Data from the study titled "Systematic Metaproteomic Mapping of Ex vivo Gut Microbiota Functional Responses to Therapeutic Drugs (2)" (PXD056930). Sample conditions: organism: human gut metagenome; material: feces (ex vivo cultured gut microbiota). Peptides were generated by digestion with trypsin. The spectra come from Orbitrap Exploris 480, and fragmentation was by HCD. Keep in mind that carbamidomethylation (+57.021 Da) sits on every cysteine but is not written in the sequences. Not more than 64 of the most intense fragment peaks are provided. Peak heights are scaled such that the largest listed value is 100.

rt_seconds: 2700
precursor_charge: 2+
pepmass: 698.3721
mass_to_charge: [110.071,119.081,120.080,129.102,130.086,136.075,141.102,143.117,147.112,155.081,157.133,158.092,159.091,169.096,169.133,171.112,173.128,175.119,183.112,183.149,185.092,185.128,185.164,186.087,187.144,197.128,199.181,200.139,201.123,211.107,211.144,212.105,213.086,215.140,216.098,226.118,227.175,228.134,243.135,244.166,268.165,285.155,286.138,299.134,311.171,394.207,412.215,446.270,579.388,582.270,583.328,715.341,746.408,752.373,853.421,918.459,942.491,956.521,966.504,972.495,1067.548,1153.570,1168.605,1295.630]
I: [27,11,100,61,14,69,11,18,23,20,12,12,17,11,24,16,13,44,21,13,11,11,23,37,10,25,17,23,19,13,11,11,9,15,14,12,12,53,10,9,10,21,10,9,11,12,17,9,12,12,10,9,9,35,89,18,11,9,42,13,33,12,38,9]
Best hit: LNTTITGLEMFR
Confidence: 99%
PTMs: none; Elemental formula: C61H102N16O19S; Error: +4.9 ppm; Bond coverage: 7 of 11; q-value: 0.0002; Measured neutral mass: 1394.730 Da; Order taken from the database: L1-N2, G7-L8, E9-F11
Fragment ions:
175.119,y1
582.270,y4
752.373,y6
853.421,y7
966.504,y8
1067.548,y9
1168.605,y10
228.134,b2
158.092,y1-17
211.107,b2-17
311.171,b3-18
412.215,b4-18
200.139,a2
120.080,immonium F